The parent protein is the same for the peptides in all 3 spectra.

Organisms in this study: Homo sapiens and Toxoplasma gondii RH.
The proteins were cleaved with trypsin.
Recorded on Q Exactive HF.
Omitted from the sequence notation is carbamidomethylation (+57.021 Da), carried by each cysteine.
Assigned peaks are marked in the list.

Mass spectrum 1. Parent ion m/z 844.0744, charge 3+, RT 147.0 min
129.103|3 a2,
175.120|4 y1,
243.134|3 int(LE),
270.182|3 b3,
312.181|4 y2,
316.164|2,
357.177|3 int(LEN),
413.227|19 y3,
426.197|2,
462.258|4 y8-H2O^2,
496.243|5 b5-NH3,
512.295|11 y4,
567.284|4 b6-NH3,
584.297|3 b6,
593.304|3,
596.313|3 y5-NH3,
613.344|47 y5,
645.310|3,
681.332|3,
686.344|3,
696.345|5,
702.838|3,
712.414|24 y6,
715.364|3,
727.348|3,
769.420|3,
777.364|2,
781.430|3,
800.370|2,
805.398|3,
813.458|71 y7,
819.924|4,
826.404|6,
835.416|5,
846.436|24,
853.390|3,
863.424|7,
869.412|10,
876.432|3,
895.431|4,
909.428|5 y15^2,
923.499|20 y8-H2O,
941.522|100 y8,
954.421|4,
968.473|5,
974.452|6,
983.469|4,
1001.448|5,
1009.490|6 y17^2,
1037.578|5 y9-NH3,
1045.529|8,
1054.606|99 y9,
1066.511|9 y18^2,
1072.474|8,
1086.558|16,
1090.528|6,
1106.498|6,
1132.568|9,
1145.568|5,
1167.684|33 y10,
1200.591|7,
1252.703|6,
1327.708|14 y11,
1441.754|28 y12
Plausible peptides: {"GVLENAEDNM[Oxidation]NCLLQTVTVTHR": 0.99}

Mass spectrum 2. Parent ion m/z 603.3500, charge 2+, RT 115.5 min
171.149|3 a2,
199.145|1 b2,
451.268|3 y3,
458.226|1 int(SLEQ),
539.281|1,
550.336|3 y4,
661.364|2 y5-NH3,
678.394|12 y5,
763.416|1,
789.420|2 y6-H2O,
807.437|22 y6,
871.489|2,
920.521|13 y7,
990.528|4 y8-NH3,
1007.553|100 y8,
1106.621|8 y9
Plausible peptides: {"VVSLEQVYIR": 0.99}

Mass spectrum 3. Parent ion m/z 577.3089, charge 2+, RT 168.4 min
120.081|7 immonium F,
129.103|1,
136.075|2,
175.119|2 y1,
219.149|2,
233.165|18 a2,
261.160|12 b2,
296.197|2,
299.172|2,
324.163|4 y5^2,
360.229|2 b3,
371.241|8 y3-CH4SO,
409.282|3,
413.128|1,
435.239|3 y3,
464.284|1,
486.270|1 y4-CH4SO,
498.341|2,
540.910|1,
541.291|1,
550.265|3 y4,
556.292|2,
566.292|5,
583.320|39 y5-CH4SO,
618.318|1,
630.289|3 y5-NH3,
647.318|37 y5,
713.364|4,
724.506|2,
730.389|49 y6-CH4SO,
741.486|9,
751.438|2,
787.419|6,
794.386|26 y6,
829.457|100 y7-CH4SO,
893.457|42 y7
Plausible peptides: {"FIVFPDM[Oxidation]LR": 0.99}

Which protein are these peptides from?
Small nuclear ribonucleoprotein Sm D3 (BN1205_093790, B9PJJ4, Toxoplasma gondii).

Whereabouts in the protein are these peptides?
GVLENAEDNMNCLLQTVTVTHR (31-52), VVSLEQVYIR (56-65), FIVFPDMLR (71-79).

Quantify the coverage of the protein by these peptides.
Sequence coverage is 31% (41 of 131 residues).